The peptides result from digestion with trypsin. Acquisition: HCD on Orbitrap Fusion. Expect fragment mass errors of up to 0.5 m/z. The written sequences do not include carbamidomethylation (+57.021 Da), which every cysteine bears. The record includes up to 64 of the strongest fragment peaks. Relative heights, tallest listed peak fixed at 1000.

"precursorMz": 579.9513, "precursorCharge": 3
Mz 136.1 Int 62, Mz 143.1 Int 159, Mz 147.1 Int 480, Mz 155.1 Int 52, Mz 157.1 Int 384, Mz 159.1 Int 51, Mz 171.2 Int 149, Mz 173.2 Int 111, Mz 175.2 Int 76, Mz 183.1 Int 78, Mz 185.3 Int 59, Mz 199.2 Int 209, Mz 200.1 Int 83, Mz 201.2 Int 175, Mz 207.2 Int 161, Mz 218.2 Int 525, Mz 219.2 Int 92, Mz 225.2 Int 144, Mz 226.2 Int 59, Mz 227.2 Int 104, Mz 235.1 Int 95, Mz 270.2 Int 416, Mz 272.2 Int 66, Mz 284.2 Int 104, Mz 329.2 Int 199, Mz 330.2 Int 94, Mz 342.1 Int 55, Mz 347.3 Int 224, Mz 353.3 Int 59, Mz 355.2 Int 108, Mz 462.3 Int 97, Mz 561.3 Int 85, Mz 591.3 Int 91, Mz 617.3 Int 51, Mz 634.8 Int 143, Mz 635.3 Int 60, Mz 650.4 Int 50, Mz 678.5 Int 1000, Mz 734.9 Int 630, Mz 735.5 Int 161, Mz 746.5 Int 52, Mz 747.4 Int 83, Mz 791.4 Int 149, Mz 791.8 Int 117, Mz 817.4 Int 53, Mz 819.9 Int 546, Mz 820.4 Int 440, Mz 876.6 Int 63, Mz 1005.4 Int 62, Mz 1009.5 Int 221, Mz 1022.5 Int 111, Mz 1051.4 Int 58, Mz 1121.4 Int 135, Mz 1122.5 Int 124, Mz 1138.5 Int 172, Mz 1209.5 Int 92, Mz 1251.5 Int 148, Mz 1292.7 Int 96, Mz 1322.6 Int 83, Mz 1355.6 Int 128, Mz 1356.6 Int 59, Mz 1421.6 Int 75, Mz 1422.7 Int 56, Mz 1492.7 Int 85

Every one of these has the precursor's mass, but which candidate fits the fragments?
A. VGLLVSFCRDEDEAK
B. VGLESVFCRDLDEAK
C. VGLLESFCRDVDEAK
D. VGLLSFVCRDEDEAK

The answer is D. Compare the matched b and y ions: 15 for A, 9 for B, 13 for C and 19 for D.

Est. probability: 99%
Fragment ions:
y1: 147.1
y2: 218.2
y3: 347.3
y4: 462.3
y5: 591.3
y8: 1022.5
y9: 1121.4
y9 2+: 561.3
y10 2+: 634.8
y11: 1355.6
y11 2+: 678.5
y12 2+: 734.9
y13 2+: 791.4
y14 2+: 819.9
b2: 157.1
b3: 270.2
b6: 617.3
b8: 876.6
y2-NH3: 201.2
y3-H2O: 329.2
y8-NH3: 1005.4
y10-NH3: 1251.5
y11 M+1: 1356.6